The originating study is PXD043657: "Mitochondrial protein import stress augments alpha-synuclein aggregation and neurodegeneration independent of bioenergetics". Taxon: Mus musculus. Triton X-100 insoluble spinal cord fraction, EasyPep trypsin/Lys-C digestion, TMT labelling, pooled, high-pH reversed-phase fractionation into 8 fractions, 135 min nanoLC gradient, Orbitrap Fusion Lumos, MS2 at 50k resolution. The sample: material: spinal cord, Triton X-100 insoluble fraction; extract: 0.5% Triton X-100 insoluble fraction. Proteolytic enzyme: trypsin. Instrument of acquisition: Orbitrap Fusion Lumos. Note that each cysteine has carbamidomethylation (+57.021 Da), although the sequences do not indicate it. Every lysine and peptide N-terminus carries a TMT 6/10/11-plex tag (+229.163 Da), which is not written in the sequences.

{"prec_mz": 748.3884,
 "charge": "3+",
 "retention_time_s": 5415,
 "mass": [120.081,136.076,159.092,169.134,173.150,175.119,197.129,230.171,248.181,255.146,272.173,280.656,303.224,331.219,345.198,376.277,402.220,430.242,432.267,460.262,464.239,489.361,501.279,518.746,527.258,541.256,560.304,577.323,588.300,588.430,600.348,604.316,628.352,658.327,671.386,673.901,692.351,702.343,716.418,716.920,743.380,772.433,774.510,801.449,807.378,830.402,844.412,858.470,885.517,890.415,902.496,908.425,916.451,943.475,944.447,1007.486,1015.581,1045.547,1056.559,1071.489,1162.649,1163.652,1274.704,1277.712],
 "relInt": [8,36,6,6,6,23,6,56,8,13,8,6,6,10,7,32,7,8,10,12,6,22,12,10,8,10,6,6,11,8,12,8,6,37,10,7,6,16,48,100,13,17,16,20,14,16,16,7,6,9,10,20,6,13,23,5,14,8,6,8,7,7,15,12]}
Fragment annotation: 120.081 (immonium F); 159.092 (immonium W); 175.119 (y_1); 230.171 (cleaved tag); 345.198 (b_1); 402.220 (b_2); 541.256 (b_7(2+)); 560.304 (a_3); 588.300 (b_3); 702.343 (b_4); 801.449 (y_7); 830.402 (b_5); 902.496 (y_8); 916.451 (a_6); 944.447 (b_6); 1015.581 (y_9); 1162.649 (y_10); 1163.652 (y_10 M+1)
Top hit: DGWNQNHFITPVSTLER, probability 0.99
Modifications: only the fixed ones; Formula: C97[13C]4H152N27[15N]O30; Precursor mass error: +4.5 ppm; Matched intensity: 28%; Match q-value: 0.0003; From protein: Plakophilin-4 (Pkp4, Q68FH0); Stretches of unproven order: P11-E16